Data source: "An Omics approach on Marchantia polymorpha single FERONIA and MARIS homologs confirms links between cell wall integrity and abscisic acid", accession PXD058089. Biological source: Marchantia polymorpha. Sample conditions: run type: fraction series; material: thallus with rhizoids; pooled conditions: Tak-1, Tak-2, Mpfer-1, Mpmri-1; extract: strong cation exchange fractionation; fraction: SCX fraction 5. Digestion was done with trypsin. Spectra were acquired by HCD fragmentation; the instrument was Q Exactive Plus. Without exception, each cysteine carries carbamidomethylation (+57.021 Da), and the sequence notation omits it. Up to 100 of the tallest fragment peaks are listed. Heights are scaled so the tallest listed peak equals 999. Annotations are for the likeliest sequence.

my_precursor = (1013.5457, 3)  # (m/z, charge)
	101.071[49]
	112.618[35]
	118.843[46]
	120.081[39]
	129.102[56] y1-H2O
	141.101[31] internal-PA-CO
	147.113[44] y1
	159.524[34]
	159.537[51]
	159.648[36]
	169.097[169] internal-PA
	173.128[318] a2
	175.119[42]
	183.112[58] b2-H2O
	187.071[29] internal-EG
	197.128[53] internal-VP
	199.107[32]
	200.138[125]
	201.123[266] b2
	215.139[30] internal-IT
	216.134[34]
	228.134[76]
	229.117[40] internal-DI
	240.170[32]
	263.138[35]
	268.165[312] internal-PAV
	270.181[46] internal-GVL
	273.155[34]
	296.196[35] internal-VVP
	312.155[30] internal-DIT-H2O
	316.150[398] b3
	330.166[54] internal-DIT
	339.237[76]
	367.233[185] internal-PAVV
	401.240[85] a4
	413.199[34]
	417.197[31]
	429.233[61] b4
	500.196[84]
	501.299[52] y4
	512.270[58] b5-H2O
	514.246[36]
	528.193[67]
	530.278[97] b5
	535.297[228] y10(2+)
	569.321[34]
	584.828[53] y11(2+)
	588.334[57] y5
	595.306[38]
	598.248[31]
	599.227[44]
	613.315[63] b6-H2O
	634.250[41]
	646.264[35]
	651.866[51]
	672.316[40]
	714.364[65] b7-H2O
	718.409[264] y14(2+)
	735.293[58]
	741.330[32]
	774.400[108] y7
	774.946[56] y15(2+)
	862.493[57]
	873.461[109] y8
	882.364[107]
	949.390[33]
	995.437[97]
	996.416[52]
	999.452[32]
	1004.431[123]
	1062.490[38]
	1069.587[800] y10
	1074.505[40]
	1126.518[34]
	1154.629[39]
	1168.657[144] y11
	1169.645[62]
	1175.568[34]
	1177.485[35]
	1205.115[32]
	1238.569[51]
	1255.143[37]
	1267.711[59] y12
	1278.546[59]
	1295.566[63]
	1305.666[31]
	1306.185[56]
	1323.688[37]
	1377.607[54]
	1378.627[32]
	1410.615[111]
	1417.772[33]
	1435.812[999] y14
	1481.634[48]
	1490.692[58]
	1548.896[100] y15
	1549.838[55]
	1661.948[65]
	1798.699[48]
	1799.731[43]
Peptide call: TVDITTTSSEGEGVLIPAVVPVVGESPKEK
Estimated probability: 0.99
Precursor error: +2.7 ppm; Matched intensity: 64%; Bonds covered: 14 of 29; Protein match: Uncharacterized protein (AXG93_2381s1380, A0A176VQ56); Position in protein: 4068-4097; Organism: Marchantia polymorpha; Observed mass: 3037.615 Da